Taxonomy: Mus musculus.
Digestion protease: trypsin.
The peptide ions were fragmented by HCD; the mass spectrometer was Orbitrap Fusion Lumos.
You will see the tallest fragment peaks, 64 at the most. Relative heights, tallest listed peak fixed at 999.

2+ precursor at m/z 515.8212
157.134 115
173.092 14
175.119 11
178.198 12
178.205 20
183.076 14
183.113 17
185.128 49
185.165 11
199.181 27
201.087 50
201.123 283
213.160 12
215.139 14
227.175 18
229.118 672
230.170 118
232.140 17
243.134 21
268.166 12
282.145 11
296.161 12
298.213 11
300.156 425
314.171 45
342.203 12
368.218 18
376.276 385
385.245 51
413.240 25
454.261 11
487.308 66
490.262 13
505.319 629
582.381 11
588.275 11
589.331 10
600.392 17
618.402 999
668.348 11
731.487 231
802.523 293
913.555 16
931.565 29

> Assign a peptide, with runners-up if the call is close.
1. VEAILEK(tmt) | almost certain

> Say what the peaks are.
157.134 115 int AI-CO
173.092 14 int EA-CO
175.119 11 n/a
178.198 12 n/a
178.205 20 n/a
183.076 14 int EA-H2O
183.113 17 n/a
185.128 49 int AI
185.165 11 n/a
199.181 27 int IL-CO
201.087 50 int EA
201.123 283 a2
213.160 12 n/a
215.139 14 int LE-CO
227.175 18 int IL
229.118 672 b2
230.170 118 cleaved tag
232.140 17 n/a
243.134 21 int LE
268.166 12 n/a
282.145 11 b3-H2O
296.161 12 int EAI-H2O
298.213 11 int AIL
300.156 425 b3
314.171 45 int EAI
342.203 12 n/a
368.218 18 n/a
376.276 385 y1
385.245 51 a4
413.240 25 b4
454.261 11 n/a
487.308 66 y2-H2O
490.262 13 n/a
505.319 629 y2
582.381 11 n/a
588.275 11 n/a
589.331 10 n/a
600.392 17 y3-H2O
618.402 999 y3
668.348 11 n/a
731.487 231 y4
802.523 293 y5
913.555 16 y6-H2O
931.565 29 y6

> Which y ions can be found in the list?
y1, y2, y3, y4, y5 and y6.